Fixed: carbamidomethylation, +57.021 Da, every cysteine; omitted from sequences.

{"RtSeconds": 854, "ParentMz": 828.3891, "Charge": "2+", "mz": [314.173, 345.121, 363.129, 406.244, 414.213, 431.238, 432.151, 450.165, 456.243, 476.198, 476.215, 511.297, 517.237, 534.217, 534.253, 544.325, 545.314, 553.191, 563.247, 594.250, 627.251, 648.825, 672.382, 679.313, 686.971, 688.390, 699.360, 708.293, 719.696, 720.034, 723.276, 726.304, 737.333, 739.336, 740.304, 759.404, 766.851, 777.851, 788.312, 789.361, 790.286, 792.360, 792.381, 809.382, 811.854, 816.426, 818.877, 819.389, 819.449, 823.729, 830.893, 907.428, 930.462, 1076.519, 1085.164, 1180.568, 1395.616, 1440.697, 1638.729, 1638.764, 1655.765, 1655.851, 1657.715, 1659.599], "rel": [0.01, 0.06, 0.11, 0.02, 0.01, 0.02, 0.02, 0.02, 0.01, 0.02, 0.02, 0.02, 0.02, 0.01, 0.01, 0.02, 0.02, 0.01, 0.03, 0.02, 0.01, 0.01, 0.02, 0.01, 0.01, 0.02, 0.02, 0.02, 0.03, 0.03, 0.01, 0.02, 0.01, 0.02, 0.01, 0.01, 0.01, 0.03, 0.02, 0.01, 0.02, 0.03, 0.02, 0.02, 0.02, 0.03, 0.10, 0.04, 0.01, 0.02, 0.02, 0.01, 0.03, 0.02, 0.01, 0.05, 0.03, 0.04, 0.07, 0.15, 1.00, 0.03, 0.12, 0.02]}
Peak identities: 431.238 y4; 544.325 y5; 672.382 y6; 759.404 y7; 816.426 y8; 930.462 y9; 1180.568 y11; 363.129 b3; 476.215 b4; 563.247 b5; 726.304 b6; 414.213 y4-NH3; 1076.519 y10-NH3; 345.121 b3-H2O; 708.293 b6-H2O; 819.389 precursor-H2O++; 1655.765 precursor
Potential peptides:
1. GSW[Dioxidation]ISYNGSQIAQGR (0.85)
2. other (0.15)
Chemical formula: C70H106N22O25
Calculated monoisotopic mass: 1654.7699 Da
Precursor mass error: -3.8 ppm
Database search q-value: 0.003
Source protein: Protein RecA (recA, B2UPW5)
Taxon: Akkermansia muciniphila
Neutral mass: 1654.764 Da

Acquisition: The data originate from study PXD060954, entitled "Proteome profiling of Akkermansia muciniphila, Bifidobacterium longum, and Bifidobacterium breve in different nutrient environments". The sample analysed here came from Akkermansia muciniphila ATCC BAA-835. Conditions of this sample: strain: ATCC BAA-835; treatment: monoculture; medium: BHI base medium; material: cell pellet; time: 24 h. Enzyme used for proteolysis: trypsin. Instrument | timsTOF Pro.